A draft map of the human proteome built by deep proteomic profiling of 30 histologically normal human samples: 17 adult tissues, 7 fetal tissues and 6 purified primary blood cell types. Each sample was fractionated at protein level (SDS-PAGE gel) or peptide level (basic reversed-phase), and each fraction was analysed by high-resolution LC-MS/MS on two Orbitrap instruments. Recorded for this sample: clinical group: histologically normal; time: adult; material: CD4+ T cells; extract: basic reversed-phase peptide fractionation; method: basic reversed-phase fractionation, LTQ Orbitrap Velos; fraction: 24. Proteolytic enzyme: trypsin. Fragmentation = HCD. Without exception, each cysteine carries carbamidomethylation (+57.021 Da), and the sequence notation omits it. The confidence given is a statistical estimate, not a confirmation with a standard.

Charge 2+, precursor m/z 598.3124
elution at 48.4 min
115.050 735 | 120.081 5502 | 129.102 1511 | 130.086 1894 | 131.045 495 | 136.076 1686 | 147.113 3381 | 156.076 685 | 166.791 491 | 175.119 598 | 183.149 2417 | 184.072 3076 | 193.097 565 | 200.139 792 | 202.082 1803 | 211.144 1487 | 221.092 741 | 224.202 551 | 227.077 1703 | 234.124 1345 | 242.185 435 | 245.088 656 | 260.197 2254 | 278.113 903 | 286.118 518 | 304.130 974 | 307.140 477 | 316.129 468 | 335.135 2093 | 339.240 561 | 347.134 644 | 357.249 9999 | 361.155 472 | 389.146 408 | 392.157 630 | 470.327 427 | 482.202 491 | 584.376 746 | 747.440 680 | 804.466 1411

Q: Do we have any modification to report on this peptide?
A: Yes - carbamylation on the N-terminus.

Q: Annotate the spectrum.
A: {"147.113": "y1 +K", "260.197": "y2 +L", "357.249": "y3 +P", "584.376": "y5 +NI", "747.440": "y6 +Y", "804.466": "y7 +G", "131.045": "b1 +[Carbamyl]-S", "245.088": "b2 +N", "392.157": "b3 +F", "129.102": "y1-H2O", "130.086": "y1-NH3", "242.185": "y2-H2O", "339.240": "y3-H2O", "227.077": "b2-H2O", "183.149": "internal-IP-CO", "193.097": "internal-GY-CO", "211.144": "internal-IP", "221.092": "internal-GY", "278.113": "internal-YN", "335.135": "internal-GYN", "482.202": "internal-NFGY", "120.081": "immonium F", "136.076": "immonium Y"}

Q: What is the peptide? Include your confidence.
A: {"[Carbamyl]-SNFGYNIPLK": 0.99}

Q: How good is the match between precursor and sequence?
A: Theory gives m/z 598.3089; the error is then +5.8 ppm.

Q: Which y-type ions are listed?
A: y1, y2, y3, y5, y6 and y7.

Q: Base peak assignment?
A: m/z 357.249 is y3: the last 3 residues (PLK), charge 1+.

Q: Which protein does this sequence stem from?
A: Proteasome subunit alpha type-3 (PSMA3, P25788), residues 101 to 110.